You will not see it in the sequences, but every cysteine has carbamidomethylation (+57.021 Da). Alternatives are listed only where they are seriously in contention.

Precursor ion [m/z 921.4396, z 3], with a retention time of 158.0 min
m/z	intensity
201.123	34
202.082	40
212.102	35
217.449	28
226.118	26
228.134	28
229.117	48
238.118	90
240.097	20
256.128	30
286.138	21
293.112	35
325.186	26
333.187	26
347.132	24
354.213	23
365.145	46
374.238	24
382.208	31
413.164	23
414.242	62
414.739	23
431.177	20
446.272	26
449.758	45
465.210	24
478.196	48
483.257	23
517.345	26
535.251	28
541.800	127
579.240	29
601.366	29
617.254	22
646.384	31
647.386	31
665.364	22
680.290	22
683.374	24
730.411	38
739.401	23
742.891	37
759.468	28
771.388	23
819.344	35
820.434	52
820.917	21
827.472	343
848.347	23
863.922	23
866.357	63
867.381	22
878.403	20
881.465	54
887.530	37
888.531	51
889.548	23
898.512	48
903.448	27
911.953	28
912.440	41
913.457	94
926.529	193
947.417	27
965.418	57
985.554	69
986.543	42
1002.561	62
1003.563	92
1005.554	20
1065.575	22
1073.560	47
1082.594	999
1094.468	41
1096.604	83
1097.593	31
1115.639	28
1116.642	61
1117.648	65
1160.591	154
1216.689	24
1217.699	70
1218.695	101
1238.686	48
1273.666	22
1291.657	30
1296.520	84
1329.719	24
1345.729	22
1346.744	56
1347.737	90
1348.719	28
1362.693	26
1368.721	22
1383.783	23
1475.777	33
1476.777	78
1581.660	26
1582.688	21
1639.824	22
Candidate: M(+15.99)SSGVTTGEVESDVEGVPSAPGQVIASR (secure, 99%)
PTMs: oxidation on M1
Calculated monoisotopic mass: 2761.3076 Da
Mass error: -3.9 ppm
Backbone bonds with an ion: 16 of 27
Taxon: Danio rerio
Peak assignments:
201.12: int VT
226.12: int APG
228.13: int QV
229.12: int EV
238.12: int PSA-H2O
256.13: int PSA
286.14: int GEV
333.19: y3
382.21: int PGQV
414.24: y8^2+
431.18: int VESD
446.27: y4
449.76: y9^2+
478.20: b5
541.80: y11^2+
579.24: b6
680.29: b7
730.41: y7
827.47: y8
848.35: b9-H2O
866.36: b9
898.51: y9
947.42: b10-H2O
965.42: b10
985.55: y10
1065.58: y11-NH3
1082.59: y11
1094.47: b11
1238.69: y13
1296.52: b13
1581.66: b16
Likely interfering peptide: NSYEETLDQLETLKR, 2+, precursor 919.96. Ions: b2 202.08, b3 365.15, y4 517.35, y5 646.38, y6 759.47, y7 887.53, y8 1002.56, y9 1115.64, y10 1216.69, y11 1345.73

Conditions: The sample material stems from Danio rerio. Proteomics of whole brain homogenates from zebrafish larvae carrying the gabra1 sa43718 nonsense allele compared with wildtype siblings. Pools of nine brains per genotype with two biological replicates were analysed to find proteins with abnormal expression after loss of gabra1 function. Proteolysis was carried out with trypsin. Source instrument: Q Exactive.